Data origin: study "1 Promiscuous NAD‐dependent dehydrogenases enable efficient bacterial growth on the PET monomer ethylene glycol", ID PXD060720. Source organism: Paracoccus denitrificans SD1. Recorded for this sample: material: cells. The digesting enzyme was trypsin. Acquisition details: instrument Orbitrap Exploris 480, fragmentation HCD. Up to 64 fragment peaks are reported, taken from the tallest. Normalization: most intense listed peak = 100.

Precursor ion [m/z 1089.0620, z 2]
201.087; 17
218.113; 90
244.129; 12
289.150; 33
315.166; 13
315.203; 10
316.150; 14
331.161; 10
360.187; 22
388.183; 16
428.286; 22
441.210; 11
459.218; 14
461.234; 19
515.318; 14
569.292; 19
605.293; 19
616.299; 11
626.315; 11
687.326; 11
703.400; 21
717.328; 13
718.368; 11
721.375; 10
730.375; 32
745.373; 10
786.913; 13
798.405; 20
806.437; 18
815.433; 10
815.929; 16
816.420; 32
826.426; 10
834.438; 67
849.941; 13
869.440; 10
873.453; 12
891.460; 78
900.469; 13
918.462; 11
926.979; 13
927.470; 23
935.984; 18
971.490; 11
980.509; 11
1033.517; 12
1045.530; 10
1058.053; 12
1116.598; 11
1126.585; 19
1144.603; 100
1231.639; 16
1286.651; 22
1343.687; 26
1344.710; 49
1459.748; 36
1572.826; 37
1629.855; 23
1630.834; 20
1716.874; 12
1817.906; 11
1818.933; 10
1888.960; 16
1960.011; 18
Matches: {"KVSISSTMGPGVSLDLGSTAAAQ": "high, 99%"}
Modifications: none
Chemical formula: C91H157N25O34S
Monoisotopic mass: 2176.1045 Da
Share of listed intensity explained: 82%
Bonds covered: 17 of 22
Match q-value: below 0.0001
Organism: Paracoccus denitrificans
Neutral mass: 2176.109 Da
Residues the ladder does not order: K1-S3, S6-T7, P10-G11, A22-Q23
Fragment matches:
201.087; 17 [y2-NH3]
218.113; 90 [y2]
244.129; 12 [internal GVS]
289.150; 33 [y3]
315.166; 13 [internal TAAA]
315.203; 10 [b3]
316.150; 14 [internal SLD]
331.161; 10 [internal STAA]
360.187; 22 [y4]
388.183; 16 [?]
428.286; 22 [b4]
441.210; 11 [?]
459.218; 14 [?]
461.234; 19 [y5]
515.318; 14 [b5]
569.292; 19 [internal PGVSLD]
605.293; 19 [y7]
616.299; 11 [?]
626.315; 11 [?]
687.326; 11 [?]
703.400; 21 [b7]
717.328; 13 [?]
718.368; 11 [y8]
721.375; 10 [b15-H2O^2]
730.375; 32 [b15^2]
745.373; 10 [?]
786.913; 13 [b16^2]
798.405; 20 [?]
806.437; 18 [b17-H2O^2]
815.433; 10 [b17^2]
815.929; 16 [b17^2+i]
816.420; 32 [b8-H2O]
826.426; 10 [?]
834.438; 67 [b8]
849.941; 13 [b18-H2O^2]
869.440; 10 [?]
873.453; 12 [b9-H2O]
891.460; 78 [b9]
900.469; 13 [b19-H2O^2]
918.462; 11 [?]
926.979; 13 [?]
927.470; 23 [?]
935.984; 18 [b20-H2O^2]
971.490; 11 [b10-NH3]
980.509; 11 [b21^2]
1033.517; 12 [y11]
1045.530; 10 [b11]
1058.053; 12 [?]
1116.598; 11 [?]
1126.585; 19 [b12-H2O]
1144.603; 100 [b12]
1231.639; 16 [b13]
1286.651; 22 [y14]
1343.687; 26 [y15]
1344.710; 49 [b14]
1459.748; 36 [b15]
1572.826; 37 [b16]
1629.855; 23 [b17]
1630.834; 20 [?]
1716.874; 12 [b18]
1817.906; 11 [b19]
1818.933; 10 [?]
1888.960; 16 [b20]
1960.011; 18 [b21]